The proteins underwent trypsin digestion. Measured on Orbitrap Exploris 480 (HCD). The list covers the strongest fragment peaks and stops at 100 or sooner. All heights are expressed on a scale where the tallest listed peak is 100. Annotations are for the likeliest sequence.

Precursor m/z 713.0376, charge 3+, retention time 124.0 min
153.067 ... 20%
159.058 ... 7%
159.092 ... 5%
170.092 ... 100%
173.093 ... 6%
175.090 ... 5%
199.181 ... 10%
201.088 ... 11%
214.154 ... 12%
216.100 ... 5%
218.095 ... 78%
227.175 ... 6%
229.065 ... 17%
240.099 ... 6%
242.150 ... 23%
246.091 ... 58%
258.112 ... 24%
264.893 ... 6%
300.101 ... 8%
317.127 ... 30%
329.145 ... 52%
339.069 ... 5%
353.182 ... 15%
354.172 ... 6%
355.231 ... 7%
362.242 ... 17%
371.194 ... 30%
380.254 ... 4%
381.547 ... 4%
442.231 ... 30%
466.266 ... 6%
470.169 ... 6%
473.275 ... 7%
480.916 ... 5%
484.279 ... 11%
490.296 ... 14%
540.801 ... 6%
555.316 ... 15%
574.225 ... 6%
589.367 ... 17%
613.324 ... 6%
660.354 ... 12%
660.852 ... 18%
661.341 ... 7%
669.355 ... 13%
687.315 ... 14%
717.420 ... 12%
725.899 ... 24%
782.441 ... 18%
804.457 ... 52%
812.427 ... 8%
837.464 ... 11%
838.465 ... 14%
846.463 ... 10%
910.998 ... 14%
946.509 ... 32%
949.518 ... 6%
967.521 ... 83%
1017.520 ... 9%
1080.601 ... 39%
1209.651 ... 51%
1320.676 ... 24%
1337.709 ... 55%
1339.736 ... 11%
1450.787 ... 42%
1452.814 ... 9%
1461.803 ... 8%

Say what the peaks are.
y3 = 362.242 | y4 = 490.296 | y5 = 589.367 | y6 = 717.420 | y7 = 804.457 | y8 = 967.521 | y9 = 1080.601 | y9++ = 540.801 | y10 = 1209.651 | y11 = 1337.709 | y11++ = 669.355 | y12 = 1450.787 | y12++ = 725.899 | y13++ = 782.441 | y14++ = 846.463 | y15++ = 910.998 | y16++ = 946.509 | b2 = 246.091 | b3 = 317.127 | b5 = 574.225 | b6 = 687.315 | y4-NH3 = 473.275 | y8-H2O = 949.518 | y11-NH3 = 1320.676 | y11-H2O++ = 660.354 | y11-NH3++ = 660.852 | y14-H2O++ = 837.464 | b2-NH3 = 229.065 | b3-NH3 = 300.101 | a2 = 218.095 | internal AE-CO = 173.093 | internal II-CO = 199.181 | internal AE = 201.088 | internal QI-CO = 214.154 | internal II = 227.175 | internal QI = 242.150 | internal AEQ = 329.145 | internal EQI-H2O = 353.182 | internal QII = 355.231 | internal EQI = 371.194 | internal AEQI = 442.231 | internal EQII = 484.279

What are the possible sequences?
NMAEQIIQEIYSQVQSKK [99%]

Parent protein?
Transketolase (Tkt, P40142), residues 265 to 282.

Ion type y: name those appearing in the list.
y3, y4, y5, y6, y7, y8, y9, y10, y11, y12, y13, y14, y15 and y16.

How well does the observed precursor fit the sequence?
m/z (calc) = 713.0368; error = +1.2 ppm.